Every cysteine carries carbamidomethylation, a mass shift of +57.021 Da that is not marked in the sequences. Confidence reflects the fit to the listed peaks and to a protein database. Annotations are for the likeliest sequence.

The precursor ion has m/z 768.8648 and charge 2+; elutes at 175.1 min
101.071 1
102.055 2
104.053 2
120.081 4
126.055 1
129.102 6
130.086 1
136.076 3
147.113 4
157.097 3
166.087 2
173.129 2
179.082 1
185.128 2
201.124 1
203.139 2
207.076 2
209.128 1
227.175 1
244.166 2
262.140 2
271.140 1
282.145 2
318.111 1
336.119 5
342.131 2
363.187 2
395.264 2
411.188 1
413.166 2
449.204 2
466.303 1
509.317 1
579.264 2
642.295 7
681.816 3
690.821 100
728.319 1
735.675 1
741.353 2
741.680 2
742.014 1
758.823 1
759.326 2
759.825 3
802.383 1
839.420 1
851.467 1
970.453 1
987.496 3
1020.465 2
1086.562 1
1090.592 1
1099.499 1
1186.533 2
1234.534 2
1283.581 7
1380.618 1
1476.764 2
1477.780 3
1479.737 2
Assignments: {"y1": 147.113, "y2": 262.140, "y3": 363.187, "y5": 579.264, "y7": 839.420, "y8": 970.453, "y9": 1099.499, "y10": 1186.533, "y11": 1283.581, "y11++": 642.295, "y12++": 690.821, "b1": 157.097, "y1-NH3": 130.086, "y12-H2O++": 681.816, "a1": 129.102, "internal LS-CO": 173.129, "internal LS": 201.124, "internal PPS": 282.145, "internal PPSE": 411.188, "imm. E": 102.055, "imm. M": 104.053, "imm. F": 120.081}
Sequence: (carb)-IPPSEMFLSETDK, probability 99%
Formula: C67H105N15O24S | Precursor error: -1.8 ppm | Protein match: Cysteine--tRNA ligase, cytoplasmic (CARS1, P49589) | Location: 685-697 | Taxon: Homo sapiens | Observed mass: 1535.715 Da

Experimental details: The biological source of the sample is Homo sapiens. Digestion was done with trypsin. Tandem mass spectra were obtained by HCD.